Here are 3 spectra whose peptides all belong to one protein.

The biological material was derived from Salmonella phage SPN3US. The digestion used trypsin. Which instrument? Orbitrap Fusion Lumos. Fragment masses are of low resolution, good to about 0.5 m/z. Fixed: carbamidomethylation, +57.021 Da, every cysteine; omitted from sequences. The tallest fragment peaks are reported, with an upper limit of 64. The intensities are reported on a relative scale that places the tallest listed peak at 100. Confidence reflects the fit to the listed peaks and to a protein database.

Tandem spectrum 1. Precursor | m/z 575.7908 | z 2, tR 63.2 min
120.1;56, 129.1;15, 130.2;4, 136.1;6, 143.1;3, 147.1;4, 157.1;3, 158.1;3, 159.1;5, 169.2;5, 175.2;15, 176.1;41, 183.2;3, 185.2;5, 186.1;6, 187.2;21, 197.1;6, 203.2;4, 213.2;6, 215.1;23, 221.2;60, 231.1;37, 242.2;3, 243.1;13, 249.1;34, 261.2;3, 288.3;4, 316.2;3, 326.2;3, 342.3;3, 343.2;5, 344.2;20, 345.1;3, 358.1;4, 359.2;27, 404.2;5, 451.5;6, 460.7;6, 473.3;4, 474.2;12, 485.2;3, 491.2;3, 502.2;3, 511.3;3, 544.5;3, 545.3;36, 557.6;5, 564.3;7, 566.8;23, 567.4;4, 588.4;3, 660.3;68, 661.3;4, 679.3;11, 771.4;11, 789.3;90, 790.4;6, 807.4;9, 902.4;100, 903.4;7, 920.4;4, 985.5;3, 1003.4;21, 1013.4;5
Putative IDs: {"FTLEDADALR": "high, 99%"}
Interpreted peaks:
175.2 → y1
288.3 → y2
359.2 → y3
474.2 → y4
545.3 → y5
660.3 → y6
789.3 → y7
902.4 → y8
1003.4 → y9
502.2 → y9(2+)
249.1 → b2
491.2 → b4
157.1 → y1-H2O
342.3 → y3-NH3
771.4 → y7-H2O
985.5 → y9-H2O
231.1 → b2-H2O
344.2 → b3-H2O
473.3 → b4-H2O
221.2 → a2
566.8 → precursor-H2O(2+)
661.3 → y6 13C
790.4 → y7 13C
903.4 → y8 13C

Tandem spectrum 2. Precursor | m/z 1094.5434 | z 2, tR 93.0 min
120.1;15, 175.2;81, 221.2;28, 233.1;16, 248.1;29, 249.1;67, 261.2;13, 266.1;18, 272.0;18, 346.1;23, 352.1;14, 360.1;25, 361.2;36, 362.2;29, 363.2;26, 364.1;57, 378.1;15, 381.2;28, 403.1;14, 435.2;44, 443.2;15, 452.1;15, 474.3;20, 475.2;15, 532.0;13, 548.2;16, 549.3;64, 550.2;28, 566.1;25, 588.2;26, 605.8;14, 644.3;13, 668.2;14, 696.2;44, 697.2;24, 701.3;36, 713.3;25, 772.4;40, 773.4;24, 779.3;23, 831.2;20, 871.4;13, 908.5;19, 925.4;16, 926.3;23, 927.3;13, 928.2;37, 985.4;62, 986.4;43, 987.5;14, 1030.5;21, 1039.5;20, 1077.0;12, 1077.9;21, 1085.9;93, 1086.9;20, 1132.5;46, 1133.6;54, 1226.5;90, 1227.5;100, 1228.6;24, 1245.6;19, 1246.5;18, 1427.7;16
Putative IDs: {"QHDANFTELFGGVAGGLIADR": "high, 99%"}
Interpreted peaks:
175.2 → y1
361.2 → y3
474.3 → y4
644.3 → y6
701.3 → y7
772.4 → y8
871.4 → y9
928.2 → y10
985.4 → y11
1132.5 → y12
1245.6 → y13
1030.5 → y20(2+)
266.1 → b2
381.2 → b3
452.1 → b4
566.1 → b5
713.3 → b6
248.1 → b2-H2O
249.1 → b2-NH3
364.1 → b3-NH3
435.2 → b4-NH3
548.2 → b5-H2O
549.3 → b5-NH3
696.2 → b6-NH3
925.4 → b8-H2O
926.3 → b8-NH3
1039.5 → b9-NH3
1085.9 → precursor-H2O(2+)
120.1 → imm. F
550.2 → b5-NH3 13C
697.2 → b6-NH3 13C
773.4 → y8 13C
927.3 → b8-NH3 13C
986.4 → y11 13C
1246.5 → y13 13C

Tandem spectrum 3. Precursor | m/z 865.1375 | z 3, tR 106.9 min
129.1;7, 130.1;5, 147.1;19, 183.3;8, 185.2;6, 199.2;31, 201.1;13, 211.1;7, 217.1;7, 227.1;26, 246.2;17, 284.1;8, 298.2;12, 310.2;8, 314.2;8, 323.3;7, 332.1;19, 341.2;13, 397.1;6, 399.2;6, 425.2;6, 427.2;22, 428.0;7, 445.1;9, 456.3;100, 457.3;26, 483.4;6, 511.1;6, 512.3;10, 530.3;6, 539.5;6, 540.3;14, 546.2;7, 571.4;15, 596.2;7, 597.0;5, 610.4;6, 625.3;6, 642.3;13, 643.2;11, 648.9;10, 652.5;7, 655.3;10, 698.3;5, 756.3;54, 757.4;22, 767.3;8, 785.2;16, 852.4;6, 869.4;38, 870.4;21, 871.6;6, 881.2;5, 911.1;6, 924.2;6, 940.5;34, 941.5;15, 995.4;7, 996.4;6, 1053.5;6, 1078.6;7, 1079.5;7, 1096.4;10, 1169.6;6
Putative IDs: {"LIAELDTPAATLSEDLALNADPLVK": "high, 99%"}
Interpreted peaks:
147.1 → y1
246.2 → y2
456.3 → y4
571.4 → y5
642.3 → y6
869.4 → y8
940.5 → y9
1053.5 → y10
227.1 → b2
298.2 → b3
427.2 → b4
540.3 → b5
655.3 → b6
995.4 → b10
1096.4 → b11
648.9 → b13(2+)
129.1 → y1-H2O
341.2 → y3-H2O
625.3 → y6-NH3
852.4 → y8-NH3
1078.6 → b11-H2O
199.2 → a2
512.3 → a5
756.3 → y7 or b7
428.0 → b4 13C
457.3 → y4 13C
870.4 → y8 13C
941.5 → y9 13C

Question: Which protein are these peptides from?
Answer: Uncharacterized protein (SPN3US_0252, G5DEZ5).

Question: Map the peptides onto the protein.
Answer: LIAELDTPAATLSEDLALNADPLVK (13-37), FTLEDADALR (55-64), QHDANFTELFGGVAGGLIADR (65-85).

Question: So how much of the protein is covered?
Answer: 56 of 162 residues (35%).